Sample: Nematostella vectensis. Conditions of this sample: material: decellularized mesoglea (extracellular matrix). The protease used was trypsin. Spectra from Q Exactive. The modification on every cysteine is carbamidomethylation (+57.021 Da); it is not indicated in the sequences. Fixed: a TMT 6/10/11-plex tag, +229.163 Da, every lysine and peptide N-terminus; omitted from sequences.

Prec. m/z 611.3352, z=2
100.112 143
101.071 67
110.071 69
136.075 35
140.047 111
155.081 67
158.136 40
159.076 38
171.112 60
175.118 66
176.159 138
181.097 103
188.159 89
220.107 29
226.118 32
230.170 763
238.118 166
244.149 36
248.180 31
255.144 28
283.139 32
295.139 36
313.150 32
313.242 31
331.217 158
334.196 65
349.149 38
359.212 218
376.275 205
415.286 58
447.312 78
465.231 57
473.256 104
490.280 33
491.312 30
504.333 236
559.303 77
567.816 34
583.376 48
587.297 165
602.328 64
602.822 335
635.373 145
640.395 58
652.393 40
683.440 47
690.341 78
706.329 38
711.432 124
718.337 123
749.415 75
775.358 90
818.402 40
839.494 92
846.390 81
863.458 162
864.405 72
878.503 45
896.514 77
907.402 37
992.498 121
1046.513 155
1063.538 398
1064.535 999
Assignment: ENNMGAK
Confidence: confident, 99%
Also possible: none close
Mods: only the fixed ones
Elemental formula: C45[13C]8H90N12[15N]2O16S
Mass error: -2.5 ppm
Explained intensity: 44%
Bond coverage: 6 of 6
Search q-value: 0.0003
Source protein: Kinesin-like protein (NEMVEDRAFT_v1g192682, A7SRC2)
Measured neutral mass: 1220.656 Da
Order not shown by the fragments: none
Fragment ions: 230.17 tag ion, 331.22 a1, 359.21 b1, 376.28 y1, 447.31 y2, 473.26 b2, 504.33 y3, 559.30 a3, 587.30 b3, 602.33 p-H2O 2+, 602.82 p-NH3 2+, 635.37 y4, 690.34 a4, 718.34 b4, 749.42 y5, 775.36 b5, 818.40 a6, 846.39 b6, 863.46 y6